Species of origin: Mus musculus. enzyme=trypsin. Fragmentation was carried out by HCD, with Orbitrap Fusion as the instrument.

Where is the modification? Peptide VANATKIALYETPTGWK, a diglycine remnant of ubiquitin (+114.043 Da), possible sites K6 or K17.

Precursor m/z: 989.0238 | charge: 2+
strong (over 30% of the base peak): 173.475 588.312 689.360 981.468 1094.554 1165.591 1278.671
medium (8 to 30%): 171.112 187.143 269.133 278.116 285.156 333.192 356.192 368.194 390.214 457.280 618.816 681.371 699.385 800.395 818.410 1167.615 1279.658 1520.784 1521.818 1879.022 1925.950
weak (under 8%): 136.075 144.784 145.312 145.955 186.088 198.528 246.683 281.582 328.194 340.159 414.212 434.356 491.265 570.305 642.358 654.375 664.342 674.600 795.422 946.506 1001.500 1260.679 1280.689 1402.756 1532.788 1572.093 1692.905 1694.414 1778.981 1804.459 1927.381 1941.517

Modification at K6 explains y5 at 588.312, y9 at 1094.554 and y10 at 1165.591; modification at K17 does not. The modified site is K6, giving VANATK[GG]IALYETPTGWK.

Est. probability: 0.99
Fragment annotation:
m/z 333.192: y2
m/z 390.214: y3
m/z 491.265: y4
m/z 588.312: y5
m/z 689.360: y6
m/z 818.410: y7
m/z 981.468: y8
m/z 1094.554: y9
m/z 1165.591: y10
m/z 1278.671: y11
m/z 1520.784: y12
m/z 1692.905: y14
m/z 171.112: b2
m/z 285.156: b3
m/z 356.192: b4
m/z 699.385: b6
m/z 570.305: y5-H2O
m/z 800.395: y7-H2O
m/z 1260.679: y11-H2O
m/z 681.371: b6-H2O
m/z 795.422: b7-NH3
m/z 186.088: internal AN
m/z 457.280: internal TK[GG]I
m/z 136.075: immonium Y